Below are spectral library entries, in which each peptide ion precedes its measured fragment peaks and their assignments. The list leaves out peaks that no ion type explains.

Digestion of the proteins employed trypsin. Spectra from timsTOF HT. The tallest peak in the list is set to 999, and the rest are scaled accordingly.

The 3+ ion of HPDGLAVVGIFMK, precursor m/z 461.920
1. 72.080 / 349 = imm. V
2. 235.118 / 982 = b2
3. 270.109 / 288 = int PDG
4. 270.182 / 268 = int AVV
5. 278.153 / 999 = y2
6. 318.182 / 473 = int GIF
7. 332.138 / 342 = b3-H2O
8. 407.171 / 173 = b4
9. 425.217 / 327 = y3
10. 591.280 / 233 = b6
11. 595.334 / 158 = y5
Probability: 99%

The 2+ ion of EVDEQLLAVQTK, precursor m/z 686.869
1. 201.124 / 999 = a2
2. 211.108 / 286 = b2-H2O
3. 215.103 / 69 = int VD
4. 229.118 / 313 = b2
5. 230.152 / 83 = y2-H2O
6. 245.077 / 293 = int DE
7. 248.162 / 186 = y2
8. 326.131 / 124 = b3-H2O
9. 359.193 / 35 = y3-NH3
10. 373.137 / 41 = int DEQ
11. 376.217 / 37 = y3
12. 455.171 / 44 = b4-H2O
13. 475.292 / 36 = y4
14. 546.322 / 113 = y5
15. 659.409 / 52 = y6
16. 772.485 / 30 = y7
Probability: 99%